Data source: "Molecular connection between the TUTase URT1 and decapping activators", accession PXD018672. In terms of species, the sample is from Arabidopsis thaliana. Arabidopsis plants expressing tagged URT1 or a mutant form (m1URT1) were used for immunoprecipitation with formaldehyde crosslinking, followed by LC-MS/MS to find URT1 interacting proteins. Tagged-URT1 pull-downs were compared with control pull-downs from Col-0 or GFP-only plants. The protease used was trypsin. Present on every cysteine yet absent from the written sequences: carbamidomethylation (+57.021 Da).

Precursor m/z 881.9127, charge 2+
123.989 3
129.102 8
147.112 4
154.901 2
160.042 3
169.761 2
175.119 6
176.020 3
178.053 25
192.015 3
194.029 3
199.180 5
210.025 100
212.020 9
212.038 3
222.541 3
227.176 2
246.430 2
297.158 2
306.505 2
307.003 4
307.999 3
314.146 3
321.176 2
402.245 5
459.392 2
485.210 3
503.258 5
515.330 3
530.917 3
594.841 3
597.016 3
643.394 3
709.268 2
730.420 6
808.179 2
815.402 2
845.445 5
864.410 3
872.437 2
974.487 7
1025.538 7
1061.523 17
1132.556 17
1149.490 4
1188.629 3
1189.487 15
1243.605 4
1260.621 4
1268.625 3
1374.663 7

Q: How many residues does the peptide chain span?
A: Peptide length = 17 residues.

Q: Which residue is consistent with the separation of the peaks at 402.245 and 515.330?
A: The gap amounts to 113.085; the matching residue is leucine or isoleucine (L/I) at residue mass 113.084.

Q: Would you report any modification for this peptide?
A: No reportable modification.

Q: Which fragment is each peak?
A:
  175.12 y1
  402.25 y3
  515.33 y4
  643.39 y6
  730.42 y7
  845.45 y8
  974.49 y9
  1061.52 y10
  1132.56 y11
  1260.62 y12
  1374.66 y13
  1243.61 y12-NH3
  314.15 internal NQA

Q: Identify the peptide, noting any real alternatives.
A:
  SATENQASEDSGAINLR, 99%

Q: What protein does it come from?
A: (thale cress) hypothetical protein (AT9943_LOCUS13300, A0A7G2ESW9), residues 221 to 237; number of other genes with the same peptide: 4.

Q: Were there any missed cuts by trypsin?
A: Count: 0.